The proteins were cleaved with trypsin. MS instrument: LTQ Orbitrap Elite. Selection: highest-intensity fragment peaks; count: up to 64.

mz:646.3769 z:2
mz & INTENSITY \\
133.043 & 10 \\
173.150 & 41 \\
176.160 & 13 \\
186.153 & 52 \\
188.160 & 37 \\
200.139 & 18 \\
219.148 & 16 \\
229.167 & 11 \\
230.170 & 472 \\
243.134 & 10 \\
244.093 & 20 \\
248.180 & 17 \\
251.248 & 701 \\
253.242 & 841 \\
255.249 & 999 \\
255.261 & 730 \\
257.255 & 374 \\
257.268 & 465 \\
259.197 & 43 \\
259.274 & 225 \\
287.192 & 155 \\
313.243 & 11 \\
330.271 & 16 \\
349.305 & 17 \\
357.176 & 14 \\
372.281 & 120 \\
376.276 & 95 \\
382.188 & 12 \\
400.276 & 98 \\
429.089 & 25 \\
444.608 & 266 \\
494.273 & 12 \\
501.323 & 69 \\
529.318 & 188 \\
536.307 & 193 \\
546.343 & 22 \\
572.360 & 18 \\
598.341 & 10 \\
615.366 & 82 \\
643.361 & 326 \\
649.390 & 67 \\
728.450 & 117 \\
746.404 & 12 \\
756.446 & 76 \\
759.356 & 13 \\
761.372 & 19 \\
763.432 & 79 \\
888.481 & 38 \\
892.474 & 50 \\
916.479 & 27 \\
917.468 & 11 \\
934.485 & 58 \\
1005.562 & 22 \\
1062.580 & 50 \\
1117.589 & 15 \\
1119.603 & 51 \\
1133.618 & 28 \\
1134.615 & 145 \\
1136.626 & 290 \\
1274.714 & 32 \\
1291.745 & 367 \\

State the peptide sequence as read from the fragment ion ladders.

Neutral precursor mass: 1290.739 Da, from m/z 646.3769 at charge 2+.

y ions in order from the C-terminus, measured from water plus a proton (19.018):
y1 376.276: +357.258 = K(+229.16)
y2 536.307: +160.031 = C(+57.02)
y3 649.390: +113.083 = L/I
y4 763.432: +114.042 = N
y5 892.474: +129.042 = E
y6 1005.562: +113.088 = L/I
From the last y ion to the intact peptide (MH+): 286.18 = G with the terminal +229.16

b ladder, starting at 1.007 for a proton, read from the N-terminus:
b1 287.192: +286.185 = G with the terminal +229.16
b2 400.276: +113.084 = L/I
b3 529.318: +129.042 = E
b4 643.361: +114.043 = N
b5 756.446: +113.085 = L/I
b6 916.479: +160.033 = C(+57.02)
From the last b ion up to MH+ less water: 357.26 = K(+229.16)

The peptide that matches is [+229.1629]-GLENIC[+57.0215]K[+229.1629], with a calculated mass of 1290.737 Da. The mass differences alone cannot distinguish L from I.

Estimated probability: 99%
Fragment annotation:
- imm(C(cam)), 133.043
- cleaved tag, 230.170
- a_1, 259.197
- b_1, 287.192
- a_2, 372.281
- y_1, 376.276
- b_2, 400.276
- a_3, 501.323
- b_3, 529.318
- y_2, 536.307
- a_4, 615.366
- b_4, 643.361
- y_3, 649.390
- a_5, 728.450
- y_4-17, 746.404
- b_5, 756.446
- y_4, 763.432
- a_6, 888.481
- y_5, 892.474
- b_6, 916.479
- y_6, 1005.562
- p, 1291.745